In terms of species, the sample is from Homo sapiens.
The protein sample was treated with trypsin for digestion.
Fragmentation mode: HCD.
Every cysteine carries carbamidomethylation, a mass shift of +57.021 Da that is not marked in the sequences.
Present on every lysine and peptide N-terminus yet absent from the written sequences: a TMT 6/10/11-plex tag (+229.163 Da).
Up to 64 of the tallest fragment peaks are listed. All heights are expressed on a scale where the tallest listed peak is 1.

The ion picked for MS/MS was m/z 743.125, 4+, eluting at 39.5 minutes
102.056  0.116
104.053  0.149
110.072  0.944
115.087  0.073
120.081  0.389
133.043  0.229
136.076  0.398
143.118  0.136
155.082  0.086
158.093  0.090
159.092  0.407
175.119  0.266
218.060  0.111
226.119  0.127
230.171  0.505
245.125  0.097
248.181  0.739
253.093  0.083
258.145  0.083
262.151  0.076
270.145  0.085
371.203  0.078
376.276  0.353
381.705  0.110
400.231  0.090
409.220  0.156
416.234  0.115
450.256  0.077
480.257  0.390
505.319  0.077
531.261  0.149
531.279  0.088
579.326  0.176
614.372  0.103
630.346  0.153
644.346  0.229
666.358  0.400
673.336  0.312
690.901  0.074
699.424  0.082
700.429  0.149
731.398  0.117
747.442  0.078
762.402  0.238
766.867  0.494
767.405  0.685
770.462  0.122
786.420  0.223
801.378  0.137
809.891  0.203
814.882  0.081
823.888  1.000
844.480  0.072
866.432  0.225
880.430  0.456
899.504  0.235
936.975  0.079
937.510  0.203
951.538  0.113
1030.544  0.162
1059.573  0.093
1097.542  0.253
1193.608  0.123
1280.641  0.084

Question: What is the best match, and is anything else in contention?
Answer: ADQELLMYSHDNIICGITSVAFSR
Assignment confidence: 99%

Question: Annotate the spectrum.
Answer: y1 = 175.119, y2 = 262.151, y3 = 409.220, y4 = 480.257, y5 = 579.326, y6 = 666.358, y7 = 767.405, y9 = 937.510, y10 = 1097.542, b2 = 416.234, b4 = 673.336, b5 = 786.420, b6 = 899.504, b7 = 1030.544, b8 = 1193.608, b9 = 1280.641, b11^2 = 766.867, b12^2 = 823.888, b13^2 = 880.430, b14^2 = 936.975, y1-17 = 158.093, y2-17 = 245.125, b12-18^2 = 814.882, internal CG = 218.060, internal HD = 253.093, internal SVA = 258.145, imm(E) = 102.056, imm(M) = 104.053, imm(H) = 110.072, imm(F) = 120.081, imm(C(cam)) = 133.043, imm(Y) = 136.076, tag ion = 230.171